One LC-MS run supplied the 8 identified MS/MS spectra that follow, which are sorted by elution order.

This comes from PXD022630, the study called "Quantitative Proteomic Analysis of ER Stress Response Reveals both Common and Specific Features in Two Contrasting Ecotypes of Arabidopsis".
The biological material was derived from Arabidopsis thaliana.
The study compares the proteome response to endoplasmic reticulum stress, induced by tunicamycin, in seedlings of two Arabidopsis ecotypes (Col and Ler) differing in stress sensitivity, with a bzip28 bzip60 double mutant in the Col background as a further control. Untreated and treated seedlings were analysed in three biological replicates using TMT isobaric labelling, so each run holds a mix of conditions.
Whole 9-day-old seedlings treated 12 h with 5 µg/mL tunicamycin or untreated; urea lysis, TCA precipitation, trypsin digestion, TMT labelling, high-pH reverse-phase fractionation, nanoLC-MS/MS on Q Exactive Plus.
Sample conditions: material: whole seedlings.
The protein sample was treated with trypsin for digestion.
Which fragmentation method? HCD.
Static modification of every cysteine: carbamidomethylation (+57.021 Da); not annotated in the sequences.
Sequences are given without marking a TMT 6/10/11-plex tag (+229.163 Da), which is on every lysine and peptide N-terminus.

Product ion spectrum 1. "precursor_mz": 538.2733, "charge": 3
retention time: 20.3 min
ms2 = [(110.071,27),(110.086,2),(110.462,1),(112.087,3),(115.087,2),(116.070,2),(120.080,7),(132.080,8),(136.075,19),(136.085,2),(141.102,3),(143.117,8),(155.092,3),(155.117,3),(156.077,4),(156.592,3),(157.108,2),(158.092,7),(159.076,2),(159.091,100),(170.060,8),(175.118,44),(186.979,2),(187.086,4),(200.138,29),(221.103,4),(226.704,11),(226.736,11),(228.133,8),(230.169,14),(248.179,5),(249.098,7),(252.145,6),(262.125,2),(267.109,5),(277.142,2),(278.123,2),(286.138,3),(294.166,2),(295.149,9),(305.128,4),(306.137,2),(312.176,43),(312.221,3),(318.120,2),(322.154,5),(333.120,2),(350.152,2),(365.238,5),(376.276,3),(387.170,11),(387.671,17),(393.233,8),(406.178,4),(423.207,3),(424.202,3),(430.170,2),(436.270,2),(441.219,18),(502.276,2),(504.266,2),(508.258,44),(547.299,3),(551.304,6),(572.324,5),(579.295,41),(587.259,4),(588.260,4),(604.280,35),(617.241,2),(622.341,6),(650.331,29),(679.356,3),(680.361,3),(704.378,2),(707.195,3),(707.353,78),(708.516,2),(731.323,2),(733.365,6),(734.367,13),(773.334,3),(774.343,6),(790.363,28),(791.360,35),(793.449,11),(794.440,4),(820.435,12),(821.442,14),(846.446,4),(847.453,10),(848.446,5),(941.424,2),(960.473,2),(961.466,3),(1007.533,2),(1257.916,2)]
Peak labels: 159.091 -> Imm-W; 707.353 -> b5; 508.258 -> b2; 175.118 -> y1; 312.176 -> y2; 579.295 -> b3; 791.360 -> y5 iso1; 604.280 -> y4; 650.331 -> b4; 790.363 -> y5; 110.071 -> Imm-H; 136.075 -> Imm-Y; 441.219 -> y3; 387.671 -> y5-NH3++ iso1; 230.169 -> whole tag; 821.442 -> b6 iso1; 820.435 -> b6; 387.170 -> y5-NH3++; 295.149 -> y2-NH3; 393.233 -> b1; 158.092 -> y1-NH3; 249.098 -> int. EH-H2O; 622.341 -> a4; 551.304 -> a3; 774.343 -> y5-NH3 iso1; 365.238 -> a1; 267.109 -> int. EH; 322.154 -> int. WY-CO; 588.260 -> y4-NH3 iso1; 587.259 -> y4-NH3; 680.361 -> a5 iso1; 679.356 -> a5; 423.207 -> y3-H2O; 156.592 -> y2++; 961.466 -> y7 iso1; 773.334 -> y5-NH3; 112.087 -> Imm-R-NH3; 157.108 -> y1-H2O; 294.166 -> y2-H2O; 960.473 -> y7; 430.170 -> int. YEH; 350.152 -> int. WY
Top candidate: YDAAGIWYEHR with an M+3 precursor
Estimated probability: 0.99
Calculated mass: 1608.7888 Da
Intensity explained: 74%
Organism: Arabidopsis thaliana
Precursor neutral mass: 1611.798 Da (M+3 peak)

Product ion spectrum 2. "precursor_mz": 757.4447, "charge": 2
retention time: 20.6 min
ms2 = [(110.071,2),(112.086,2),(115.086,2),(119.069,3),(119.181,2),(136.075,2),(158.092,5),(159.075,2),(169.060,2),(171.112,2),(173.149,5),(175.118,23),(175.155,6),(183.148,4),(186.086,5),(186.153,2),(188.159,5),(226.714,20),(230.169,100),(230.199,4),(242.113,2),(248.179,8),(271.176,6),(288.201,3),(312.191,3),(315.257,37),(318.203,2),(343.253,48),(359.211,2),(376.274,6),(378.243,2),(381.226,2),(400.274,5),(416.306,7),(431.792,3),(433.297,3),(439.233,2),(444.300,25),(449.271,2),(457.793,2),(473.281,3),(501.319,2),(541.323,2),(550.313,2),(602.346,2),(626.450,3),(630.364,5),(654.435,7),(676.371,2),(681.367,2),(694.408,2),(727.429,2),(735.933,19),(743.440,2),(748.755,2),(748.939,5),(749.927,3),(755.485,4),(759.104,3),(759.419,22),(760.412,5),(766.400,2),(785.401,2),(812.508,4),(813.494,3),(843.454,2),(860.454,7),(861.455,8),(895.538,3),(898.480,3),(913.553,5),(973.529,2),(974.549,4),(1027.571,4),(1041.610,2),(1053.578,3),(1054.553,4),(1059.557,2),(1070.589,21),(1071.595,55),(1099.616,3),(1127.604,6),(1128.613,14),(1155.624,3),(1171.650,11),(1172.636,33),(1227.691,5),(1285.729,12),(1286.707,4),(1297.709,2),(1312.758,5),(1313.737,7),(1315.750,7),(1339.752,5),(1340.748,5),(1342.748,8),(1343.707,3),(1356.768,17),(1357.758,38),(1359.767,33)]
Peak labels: 230.169 -> whole tag; 343.253 -> b1; 315.257 -> a1; 444.300 -> b2; 175.118 -> y1; 1070.589 -> y10; 861.455 -> y8 iso1; 860.454 -> y8; 416.306 -> a2; 654.435 -> b4; 271.176 -> y2-NH3; 748.939 -> p-NH3++; 158.092 -> y1-NH3; 913.553 -> b7; 812.508 -> b6; 755.485 -> b5; 473.281 -> y4; 626.450 -> a4; 312.191 -> int. TPL; 895.538 -> b7-H2O; 288.201 -> y2; 973.529 -> y9; 112.086 -> Imm-R-NH3; 1041.610 -> b8
Top candidate: ITPLTGTQGQIR
Estimated probability: 0.99
Calculated mass: 1512.8827 Da
Intensity explained: 40%
Precursor neutral mass: 1512.875 Da

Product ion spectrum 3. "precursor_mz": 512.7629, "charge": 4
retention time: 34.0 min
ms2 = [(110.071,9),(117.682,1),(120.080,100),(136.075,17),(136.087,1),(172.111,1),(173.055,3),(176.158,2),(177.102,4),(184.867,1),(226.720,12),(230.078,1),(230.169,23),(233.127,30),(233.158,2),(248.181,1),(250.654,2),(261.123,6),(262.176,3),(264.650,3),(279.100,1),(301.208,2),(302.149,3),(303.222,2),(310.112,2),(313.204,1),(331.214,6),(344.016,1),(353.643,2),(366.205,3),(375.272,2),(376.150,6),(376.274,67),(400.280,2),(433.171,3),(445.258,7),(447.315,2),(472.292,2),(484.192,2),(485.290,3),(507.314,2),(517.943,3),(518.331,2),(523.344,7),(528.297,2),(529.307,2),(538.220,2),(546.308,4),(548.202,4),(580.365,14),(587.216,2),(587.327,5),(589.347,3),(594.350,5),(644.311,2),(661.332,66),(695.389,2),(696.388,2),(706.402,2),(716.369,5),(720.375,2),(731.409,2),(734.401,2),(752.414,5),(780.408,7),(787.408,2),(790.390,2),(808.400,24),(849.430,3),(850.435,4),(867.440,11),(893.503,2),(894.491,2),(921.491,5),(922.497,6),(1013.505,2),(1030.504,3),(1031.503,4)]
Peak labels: 120.080 -> Imm-F; 376.274 -> y1; 661.332 -> b4; 233.127 -> int. PY-CO; 808.400 -> b5; 230.169 -> whole tag; 136.075 -> Imm-Y; 580.365 -> y3; 867.440 -> y6; 523.344 -> y2; 780.408 -> a5; 445.258 -> b2; 261.123 -> int. PY; 376.150 -> int. PYN(deam); 331.214 -> b1; 752.414 -> y5; 921.491 -> b6; 546.308 -> b3; 1031.503 -> y7 iso1; 548.202 -> int. PYN(deam)GD; 173.055 -> int. N(deam)G; 1030.504 -> y7; 262.176 -> y2++; 433.171 -> int. PYN(deam)G; 849.430 -> y6-H2O; 734.401 -> y5-H2O; 528.297 -> b3-H2O; 695.389 -> y4; 790.390 -> b5-H2O; 644.311 -> b4-NH3; 894.491 -> a6 iso1; 529.307 -> b3-H2O iso1; 303.222 -> a1; 893.503 -> a6; 279.100 -> int. YN(deam); 230.078 -> int. GDG
Top candidate: TNTDFLPYN(deam)GDGFK
Estimated probability: 0.90
Calculated mass: 2047.0304 Da
Intensity explained: 79%
Organism: Arabidopsis thaliana
Precursor neutral mass: 2047.022 Da

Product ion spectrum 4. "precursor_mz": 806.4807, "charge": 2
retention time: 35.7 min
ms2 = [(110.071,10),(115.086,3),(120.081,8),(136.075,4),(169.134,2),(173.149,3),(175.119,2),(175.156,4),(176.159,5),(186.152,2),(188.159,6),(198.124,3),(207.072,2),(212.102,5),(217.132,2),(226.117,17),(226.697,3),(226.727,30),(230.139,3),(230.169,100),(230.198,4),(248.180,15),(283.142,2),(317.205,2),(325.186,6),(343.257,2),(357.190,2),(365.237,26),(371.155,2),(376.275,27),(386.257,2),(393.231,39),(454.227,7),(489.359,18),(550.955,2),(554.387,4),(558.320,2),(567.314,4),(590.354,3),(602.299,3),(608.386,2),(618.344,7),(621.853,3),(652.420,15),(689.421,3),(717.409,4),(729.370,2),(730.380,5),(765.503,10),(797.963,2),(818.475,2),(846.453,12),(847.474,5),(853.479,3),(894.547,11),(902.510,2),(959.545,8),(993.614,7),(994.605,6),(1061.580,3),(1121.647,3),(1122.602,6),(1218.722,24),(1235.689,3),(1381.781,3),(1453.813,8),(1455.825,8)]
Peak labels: 230.169 -> whole tag; 393.231 -> b1; 376.275 -> y1; 365.237 -> a1; 1218.722 -> y8; 489.359 -> y2; 226.117 -> int. PQ; 652.420 -> y3; 846.453 -> b5; 894.547 -> y5; 765.503 -> y4; 959.545 -> b6; 454.227 -> int. PQVE; 993.614 -> y6; 618.344 -> b3; 1122.602 -> b7; 325.186 -> int. PQV; 994.605 -> y6 iso1; 730.380 -> int. PQVELY; 567.314 -> int. PQVEL; 717.409 -> b4; 136.075 -> Imm-Y; 1235.689 -> b8; 689.421 -> a4; 590.354 -> a3; 198.124 -> int. PQ-CO
Top candidate: YPQVELYLK with an M+1 precursor
Estimated probability: 0.99
Calculated mass: 1609.9485 Da
Intensity explained: 68%
Precursor neutral mass: 1610.947 Da (M+1 peak)

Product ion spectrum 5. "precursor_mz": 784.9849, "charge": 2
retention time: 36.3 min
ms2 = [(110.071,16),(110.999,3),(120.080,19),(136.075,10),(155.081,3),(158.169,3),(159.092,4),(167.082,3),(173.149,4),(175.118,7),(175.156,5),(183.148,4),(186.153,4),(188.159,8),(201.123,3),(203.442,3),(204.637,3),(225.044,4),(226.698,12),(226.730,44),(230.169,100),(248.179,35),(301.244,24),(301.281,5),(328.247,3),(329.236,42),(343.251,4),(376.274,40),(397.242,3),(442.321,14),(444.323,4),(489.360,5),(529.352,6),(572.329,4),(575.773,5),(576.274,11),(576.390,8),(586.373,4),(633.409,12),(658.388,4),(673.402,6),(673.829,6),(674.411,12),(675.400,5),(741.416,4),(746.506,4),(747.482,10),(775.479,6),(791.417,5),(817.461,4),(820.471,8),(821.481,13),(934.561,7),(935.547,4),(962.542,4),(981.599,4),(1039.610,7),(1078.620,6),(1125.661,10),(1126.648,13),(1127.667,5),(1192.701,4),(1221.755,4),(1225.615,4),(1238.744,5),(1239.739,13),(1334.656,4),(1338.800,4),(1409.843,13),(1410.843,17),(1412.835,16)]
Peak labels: 230.169 -> whole tag; 329.236 -> b1; 376.274 -> y1; 301.244 -> a1; 120.080 -> Imm-F; 442.321 -> b2; 821.481 -> b6 iso1; 633.409 -> y4; 674.411 -> b5 iso1; 576.390 -> y3; 820.471 -> b6; 529.352 -> b3; 673.402 -> b5; 489.360 -> y2; 586.373 -> b4
Top candidate: VISGSFIGSIK with an M+3 precursor
Estimated probability: 0.99
Calculated mass: 1564.9594 Da
Intensity explained: 43%
Precursor neutral mass: 1567.955 Da (M+3 peak)

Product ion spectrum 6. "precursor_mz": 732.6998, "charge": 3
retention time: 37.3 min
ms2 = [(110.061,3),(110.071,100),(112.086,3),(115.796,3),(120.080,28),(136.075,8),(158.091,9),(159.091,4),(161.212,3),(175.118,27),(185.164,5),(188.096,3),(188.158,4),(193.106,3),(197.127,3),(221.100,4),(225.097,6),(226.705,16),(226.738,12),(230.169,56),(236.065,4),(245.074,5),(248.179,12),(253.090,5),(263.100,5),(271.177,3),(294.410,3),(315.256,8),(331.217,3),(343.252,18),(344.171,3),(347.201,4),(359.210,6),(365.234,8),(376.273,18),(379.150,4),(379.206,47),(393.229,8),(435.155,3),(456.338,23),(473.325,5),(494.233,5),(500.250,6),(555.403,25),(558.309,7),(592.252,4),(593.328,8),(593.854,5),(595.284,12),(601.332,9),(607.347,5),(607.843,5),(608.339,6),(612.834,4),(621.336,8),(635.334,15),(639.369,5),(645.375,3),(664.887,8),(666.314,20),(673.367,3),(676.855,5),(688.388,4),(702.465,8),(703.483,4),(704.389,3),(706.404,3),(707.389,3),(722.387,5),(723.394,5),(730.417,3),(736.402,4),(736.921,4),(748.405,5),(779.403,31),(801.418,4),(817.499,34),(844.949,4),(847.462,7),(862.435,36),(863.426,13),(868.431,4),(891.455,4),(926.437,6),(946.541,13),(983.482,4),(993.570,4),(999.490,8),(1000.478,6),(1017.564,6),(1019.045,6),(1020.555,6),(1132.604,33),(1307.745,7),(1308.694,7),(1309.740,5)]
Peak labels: 110.071 -> Imm-H; 230.169 -> whole tag; 379.206 -> y3; 862.435 -> y8-CH4SO; 817.499 -> b5; 1132.604 -> b8; 779.403 -> y7; 120.080 -> Imm-F; 175.118 -> y1; 555.403 -> b3; 456.338 -> b2; 666.314 -> y6; 343.252 -> b1; 635.334 -> b9++; 946.541 -> b6; 863.426 -> y8-CH4SO iso1; 595.284 -> y5; 158.091 -> y1-NH3; 702.465 -> b4; 315.256 -> a1; 999.490 -> y9-CH4SO; 1000.478 -> y9-CH4SO iso1; 1017.564 -> b7; 926.437 -> y8; 225.097 -> int. DH-CO; 253.090 -> int. DH; 245.074 -> int. DE; 494.233 -> y4; 263.100 -> int. FD; 112.086 -> Imm-R-NH3
Top candidate: ILVFDEADHM(ox)LATDGFR with an M+1 precursor
Estimated probability: 0.99
Calculated mass: 2194.0931 Da
Intensity explained: 63%
Precursor neutral mass: 2195.078 Da (M+1 peak)

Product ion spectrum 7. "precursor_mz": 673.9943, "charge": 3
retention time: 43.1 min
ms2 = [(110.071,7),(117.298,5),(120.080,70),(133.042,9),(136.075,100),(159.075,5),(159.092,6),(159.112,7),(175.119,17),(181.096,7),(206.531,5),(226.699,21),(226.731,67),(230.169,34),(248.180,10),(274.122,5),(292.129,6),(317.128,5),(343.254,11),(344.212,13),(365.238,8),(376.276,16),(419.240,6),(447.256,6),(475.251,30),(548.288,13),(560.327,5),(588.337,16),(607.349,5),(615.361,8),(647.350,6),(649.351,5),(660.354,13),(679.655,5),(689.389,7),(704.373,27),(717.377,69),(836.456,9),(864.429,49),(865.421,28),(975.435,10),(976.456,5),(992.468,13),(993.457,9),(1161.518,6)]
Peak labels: 136.075 -> Imm-Y; 120.080 -> Imm-F; 717.377 -> b4; 864.429 -> b5; 230.169 -> whole tag; 475.251 -> b2; 865.421 -> b5 iso1; 704.373 -> y6; 175.119 -> y1; 588.337 -> b3; 992.468 -> y8; 344.212 -> b1; 548.288 -> y4; 975.435 -> y8-NH3; 133.042 -> Imm-C(cam); 993.457 -> y8 iso1; 836.456 -> a5; 689.389 -> a4; 419.240 -> y3; 292.129 -> int. YQ; 447.256 -> a2; 647.350 -> y5; 317.128 -> int. CGV
Top candidate: NMLEFYQCGVEMIR with an M+1 precursor
Estimated probability: 0.99
Calculated mass: 2017.9627 Da
Intensity explained: 71%
Precursor neutral mass: 2018.961 Da (M+1 peak)

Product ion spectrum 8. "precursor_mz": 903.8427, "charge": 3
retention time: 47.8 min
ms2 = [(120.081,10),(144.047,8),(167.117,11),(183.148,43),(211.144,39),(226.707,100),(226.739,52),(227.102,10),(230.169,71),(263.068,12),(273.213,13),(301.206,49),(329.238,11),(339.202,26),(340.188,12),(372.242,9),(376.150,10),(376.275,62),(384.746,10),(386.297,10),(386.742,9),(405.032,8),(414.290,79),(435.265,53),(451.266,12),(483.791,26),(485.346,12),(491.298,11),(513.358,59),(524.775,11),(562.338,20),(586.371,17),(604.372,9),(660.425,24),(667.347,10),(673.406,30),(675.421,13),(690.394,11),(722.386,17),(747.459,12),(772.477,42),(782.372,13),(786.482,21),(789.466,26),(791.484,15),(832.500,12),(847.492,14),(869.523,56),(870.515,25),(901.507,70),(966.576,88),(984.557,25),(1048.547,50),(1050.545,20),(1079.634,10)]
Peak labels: 966.576 -> y7; 230.169 -> whole tag; 901.507 -> b7; 376.275 -> y1; 869.523 -> y6; 435.265 -> y6++; 1048.547 -> b8; 301.206 -> b1; 183.148 -> int. PL-CO; 772.477 -> y5; 211.144 -> int. PL; 673.406 -> b5; 339.202 -> int. PLQ; 483.791 -> y7++; 984.557 -> b8-CH4SO; 870.515 -> y6 iso1; 786.482 -> b6; 562.338 -> y3; 586.371 -> b4; 273.213 -> a1; 675.421 -> y4; 263.068 -> int. DM(ox); 491.298 -> y2; 376.150 -> int. LDM(ox); 372.242 -> b2; 386.742 -> y5++
Top candidate: AALTSLDM(ox)PLQGVSLPPPLADK with an M+1 precursor
Estimated probability: 0.98
Calculated mass: 2707.5236 Da
Intensity explained: 59%
Precursor neutral mass: 2708.506 Da (M+1 peak)